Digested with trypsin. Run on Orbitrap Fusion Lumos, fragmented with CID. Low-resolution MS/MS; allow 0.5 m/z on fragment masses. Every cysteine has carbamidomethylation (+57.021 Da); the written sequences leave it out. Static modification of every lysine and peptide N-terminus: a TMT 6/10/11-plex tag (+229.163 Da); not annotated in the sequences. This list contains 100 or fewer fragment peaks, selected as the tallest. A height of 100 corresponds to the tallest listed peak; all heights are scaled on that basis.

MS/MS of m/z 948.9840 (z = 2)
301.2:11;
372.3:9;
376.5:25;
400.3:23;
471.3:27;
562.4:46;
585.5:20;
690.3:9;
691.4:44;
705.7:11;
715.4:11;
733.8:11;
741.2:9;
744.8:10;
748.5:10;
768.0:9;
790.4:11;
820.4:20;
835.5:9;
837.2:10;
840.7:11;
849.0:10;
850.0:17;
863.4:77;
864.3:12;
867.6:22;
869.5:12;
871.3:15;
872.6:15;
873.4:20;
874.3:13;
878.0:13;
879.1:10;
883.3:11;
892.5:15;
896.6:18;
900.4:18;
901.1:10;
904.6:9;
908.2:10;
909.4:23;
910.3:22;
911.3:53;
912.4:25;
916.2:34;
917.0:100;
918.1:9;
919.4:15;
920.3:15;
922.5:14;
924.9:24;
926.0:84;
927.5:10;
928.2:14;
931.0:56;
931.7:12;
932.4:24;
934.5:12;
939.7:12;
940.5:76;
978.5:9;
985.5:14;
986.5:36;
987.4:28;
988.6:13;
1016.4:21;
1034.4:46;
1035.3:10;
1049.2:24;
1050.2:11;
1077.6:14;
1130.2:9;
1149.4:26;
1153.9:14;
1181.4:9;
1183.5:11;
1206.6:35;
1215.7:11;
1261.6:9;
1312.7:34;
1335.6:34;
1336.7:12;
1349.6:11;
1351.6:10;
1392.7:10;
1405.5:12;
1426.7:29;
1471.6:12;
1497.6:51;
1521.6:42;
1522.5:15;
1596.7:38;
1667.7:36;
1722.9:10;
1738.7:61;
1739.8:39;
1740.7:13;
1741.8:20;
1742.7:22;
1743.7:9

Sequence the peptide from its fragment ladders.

Precursor m/z = 948.9840, charge = 2+, neutral mass = 1895.953 Da.

For the y series, read from the C-terminus and start from water plus a proton (19.018):
y? 562.4: +543.4 = a gap (could be K(+229.16) + W, in either order)
y? 691.4: +129.0 = E
y? 820.4: +129.0 = E
y? 919.4: +99.0 = V
y? 1034.4: +115.0 = a mass that would fit D
y? 1312.7: +278.3 = a gap (could be D + Y, or F + M, or M + M(+15.99), in either order)
y? 1426.7: +114.0 = N
y? 1497.6: +70.9 = A
y? 1596.7: +99.1 = V
Remainder from the last y ion to MH+: 300.3 = A with the terminal +229.16

From a start of one proton (1.007), the b ions read from the N-terminal end:
b1 301.2: +300.2 = A with the terminal +229.16
b2 400.3: +99.1 = V
b3 471.3: +71.0 = A
b4 585.5: +114.2 = N
b5 748.5: +163.0 = Y
b6 863.4: +114.9 = D
b7 978.5: +115.1 = a mass that would fit D
b8 1077.6: +99.1 = V
b9 1206.6: +129.0 = E
b10 1335.6: +129.0 = E
b11 1392.7: +57.1 = G
b12 1521.6: +128.9 = E
From the end of the b ladder to the whole peptide (MH+, less water): 357.4 = K(+229.16)

Reading, N- to C-terminus: AVANYD(115.1 Da)VEEGEK (unresolved stretches are given as masses).

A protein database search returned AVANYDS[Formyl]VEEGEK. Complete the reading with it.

115.1 = S[Formyl] (calculated 115.027)
The peptide's calculated mass is 1895.952 Da.

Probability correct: 90%
Labelled peaks:
* 301.2 = b1
* 372.3 = a2
* 400.3 = b2
* 471.3 = b3
* 562.4 = y3
* 585.5 = b4
* 691.4 = y4
* 748.5 = b5
* 820.4 = y5
* 835.5 = a6
* 863.4 = b6
* 864.3 = b6 M+1
* 919.4 = y6
* 940.5 = p-H2O^2
* 978.5 = b7
* 1034.4 = y7
* 1035.3 = y7 M+1
* 1077.6 = b8
* 1206.6 = b9
* 1312.7 = y9
* 1335.6 = b10
* 1336.7 = b10 M+1
* 1392.7 = b11
* 1426.7 = y10
* 1497.6 = y11
* 1521.6 = b12
* 1522.5 = b12 M+1
* 1596.7 = y12